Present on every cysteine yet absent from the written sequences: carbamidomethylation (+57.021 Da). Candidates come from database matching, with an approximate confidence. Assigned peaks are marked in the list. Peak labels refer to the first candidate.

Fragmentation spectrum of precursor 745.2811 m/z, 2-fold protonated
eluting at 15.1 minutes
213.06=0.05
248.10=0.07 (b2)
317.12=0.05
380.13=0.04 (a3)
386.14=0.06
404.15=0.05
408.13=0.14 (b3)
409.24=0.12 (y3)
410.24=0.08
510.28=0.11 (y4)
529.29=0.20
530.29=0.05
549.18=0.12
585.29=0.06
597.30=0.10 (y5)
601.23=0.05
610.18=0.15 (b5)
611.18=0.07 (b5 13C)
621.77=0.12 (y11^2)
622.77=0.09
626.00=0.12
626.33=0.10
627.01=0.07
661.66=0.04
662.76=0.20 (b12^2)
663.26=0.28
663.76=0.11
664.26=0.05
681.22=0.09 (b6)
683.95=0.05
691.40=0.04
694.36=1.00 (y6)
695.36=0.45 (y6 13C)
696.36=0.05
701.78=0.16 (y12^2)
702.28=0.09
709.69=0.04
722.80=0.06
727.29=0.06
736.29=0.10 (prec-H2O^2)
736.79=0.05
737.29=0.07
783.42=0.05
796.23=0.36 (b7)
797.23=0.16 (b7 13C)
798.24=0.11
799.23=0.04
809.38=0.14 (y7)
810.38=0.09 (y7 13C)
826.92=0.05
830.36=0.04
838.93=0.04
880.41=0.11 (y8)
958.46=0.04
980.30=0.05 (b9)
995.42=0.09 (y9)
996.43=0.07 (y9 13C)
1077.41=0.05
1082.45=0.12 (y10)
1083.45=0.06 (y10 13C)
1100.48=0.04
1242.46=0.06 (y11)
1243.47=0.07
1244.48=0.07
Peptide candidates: {"SCCSDADPSTKDF": "99%"}
Modified residues: only the fixed ones; Molecular formula: C58H88N16O26S2; Mass error: -1.4 ppm; Explained intensity: 61%; Bond coverage: 11 of 12; Protein match: Lactoylglutathione lyase (GLO1, Q04760); Protein's organism: Homo sapiens; Observed mass: 1488.548 Da; Stretches of unproven order: K11-D12

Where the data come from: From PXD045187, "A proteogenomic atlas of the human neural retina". Taxon: Homo sapiens. Proteogenomic atlas of the healthy human neural retina, combining long-read RNA sequencing, whole-genome sequencing and shotgun proteomics to find novel transcript and protein isoforms. Neural retina from three donors without visual impairment was digested with several proteases to maximise coverage and searched against a custom database of predicted novel open reading frames. Protease for the digest: chymotrypsin. The spectra were recorded on timsTOF Pro 2. MS2 resolution: low (0.5 m/z tolerance).